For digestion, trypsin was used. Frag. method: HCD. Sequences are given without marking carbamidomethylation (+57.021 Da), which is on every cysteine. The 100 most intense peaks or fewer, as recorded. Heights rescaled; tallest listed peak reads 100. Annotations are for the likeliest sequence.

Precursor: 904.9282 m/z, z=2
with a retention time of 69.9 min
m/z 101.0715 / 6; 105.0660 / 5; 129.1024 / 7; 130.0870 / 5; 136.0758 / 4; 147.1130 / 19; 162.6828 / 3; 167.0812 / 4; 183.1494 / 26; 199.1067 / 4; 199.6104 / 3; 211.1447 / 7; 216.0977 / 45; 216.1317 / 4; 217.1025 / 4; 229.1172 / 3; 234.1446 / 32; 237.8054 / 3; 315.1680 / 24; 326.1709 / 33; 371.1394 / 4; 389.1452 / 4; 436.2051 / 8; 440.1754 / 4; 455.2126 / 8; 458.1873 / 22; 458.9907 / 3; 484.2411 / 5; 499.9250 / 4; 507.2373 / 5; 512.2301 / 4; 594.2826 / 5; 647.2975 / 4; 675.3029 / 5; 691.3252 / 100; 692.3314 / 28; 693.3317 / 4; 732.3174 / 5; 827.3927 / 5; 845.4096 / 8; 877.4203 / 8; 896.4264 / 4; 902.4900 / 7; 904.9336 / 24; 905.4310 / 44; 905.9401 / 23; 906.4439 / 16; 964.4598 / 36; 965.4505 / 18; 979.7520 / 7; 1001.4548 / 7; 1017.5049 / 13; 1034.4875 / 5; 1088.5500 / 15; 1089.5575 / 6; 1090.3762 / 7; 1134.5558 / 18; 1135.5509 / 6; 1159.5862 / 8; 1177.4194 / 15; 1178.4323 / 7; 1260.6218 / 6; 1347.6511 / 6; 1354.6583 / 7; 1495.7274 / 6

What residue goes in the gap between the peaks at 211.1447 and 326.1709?
The step is 115.0262; aspartate (D) has residue mass 115.0269 and matches it.

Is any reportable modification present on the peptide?
Yes. The peptide carries the following: deamidation on N16.

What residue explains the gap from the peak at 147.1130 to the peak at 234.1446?
The interval measures 87.0316 and matches serine (S), residue mass 87.0320.

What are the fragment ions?
147.1130,y1
234.1446,y2
436.2051,y4
507.2373,y5
594.2826,y6
691.3252,y7
877.4203,y9
964.4598,y10
1134.5558,y12
1354.6583,y14
211.1447,b2
326.1709,b3
455.2126,b4
512.2301,b5
675.3029,b6
732.3174,b7
845.4096,b8
129.1024,y1-H2O
130.0870,y1-NH3
216.1317,y2-H2O
827.3927,b8-H2O
1001.4548,b10-H2O
183.1494,a2
484.2411,a5
896.4264,parent-NH3++
904.9336,parent++
229.1172,LD internal
458.1873,PSASN(+0.98) internal
136.0758,Imm-Y
692.3314,y7 isotope
693.3317,y7 2nd isotope
905.4310,parent++ isotope
905.9401,parent++ 2nd isotope
906.4439,parent++ 3rd isotope
1135.5509,y12 isotope

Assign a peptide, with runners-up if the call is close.
1. PLDEGYGISSVPSASN(+0.98)SK, probability 99%

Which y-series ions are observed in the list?
y1, y2, y4, y5, y6, y7, y9, y10, y12 and y14.